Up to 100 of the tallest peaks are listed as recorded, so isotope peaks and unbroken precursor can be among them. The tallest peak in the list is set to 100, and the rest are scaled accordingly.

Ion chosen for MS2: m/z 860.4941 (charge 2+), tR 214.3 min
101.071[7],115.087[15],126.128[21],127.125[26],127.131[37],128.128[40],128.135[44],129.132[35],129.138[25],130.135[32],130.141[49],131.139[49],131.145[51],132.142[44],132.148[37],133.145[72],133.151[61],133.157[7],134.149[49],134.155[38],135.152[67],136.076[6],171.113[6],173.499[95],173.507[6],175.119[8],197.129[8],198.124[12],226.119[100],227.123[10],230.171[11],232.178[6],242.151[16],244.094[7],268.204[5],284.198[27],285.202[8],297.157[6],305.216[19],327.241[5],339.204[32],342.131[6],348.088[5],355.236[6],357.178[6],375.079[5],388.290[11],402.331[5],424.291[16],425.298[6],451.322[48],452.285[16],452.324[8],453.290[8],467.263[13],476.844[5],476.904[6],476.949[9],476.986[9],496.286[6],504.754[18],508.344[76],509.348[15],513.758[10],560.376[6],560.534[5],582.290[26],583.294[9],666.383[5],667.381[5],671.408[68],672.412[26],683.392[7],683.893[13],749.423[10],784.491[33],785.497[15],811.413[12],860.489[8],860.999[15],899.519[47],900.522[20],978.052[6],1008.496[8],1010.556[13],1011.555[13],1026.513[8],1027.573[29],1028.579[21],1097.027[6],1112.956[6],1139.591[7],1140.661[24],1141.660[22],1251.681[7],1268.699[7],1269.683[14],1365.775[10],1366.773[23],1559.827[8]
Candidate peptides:
- LGLAPQIQDLYGK(+304.21), probability 90%
Mods: a TMTpro tag on K13
Error: -9.0 ppm
Bonds covered: 11 of 12
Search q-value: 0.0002
Measured neutral mass: 1718.974 Da
Order not fixed by the main ion series: L1-G2
Peak labels: 508.344 y2, 133.145 tag reporter, 671.408 y3, 135.152 tag reporter, 133.151 tag reporter, 131.145 tag reporter, 131.139 tag reporter, 130.141 tag reporter, 134.149 tag reporter, 451.322 y1, 899.519 y5, 132.142 tag reporter, 128.135 tag reporter, 128.128 tag reporter, 134.155 tag reporter, 127.131 tag reporter, 132.148 tag reporter, 129.132 tag reporter, 784.491 y4, 130.135 tag reporter, 339.204 int PQI, 1027.573 y6, 284.198 b3, 672.412 y3 iso1, 127.125 tag reporter, 582.290 int PQIQD, 129.138 tag reporter, 1140.661 y7, 1141.660 y7 iso1, 1028.579 y6 iso1, 126.128 tag reporter, 900.522 y5 iso1, 305.216 whole tag, 424.291 a5, 452.285 b5, 242.151 int GLA, 785.497 y4 iso1, 509.348 y2 iso1, 1269.683 b12, 467.263 int PQIQ, 1011.555 y6-NH3 iso1, 1010.556 y6-NH3, 1365.775 y9, 583.294 int PQIQD iso1, 453.290 b5 iso1, 285.202 b3 iso1, 452.324 y1 iso1, 683.392 y9^2, 101.071 immonium Q, 133.157 tag reporter, 1251.681 b12-H2O, 425.298 a5 iso1, 357.178 int IQD, 136.076 immonium Y, 297.157 int APQ, 355.236 b4, 171.113 b2, 327.241 a4

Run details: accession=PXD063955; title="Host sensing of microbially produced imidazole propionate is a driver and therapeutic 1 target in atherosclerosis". In terms of species, the sample is from Mus musculus. Proteins were proteolysed with trypsin. Instrument: Orbitrap Fusion; fragmentation: HCD.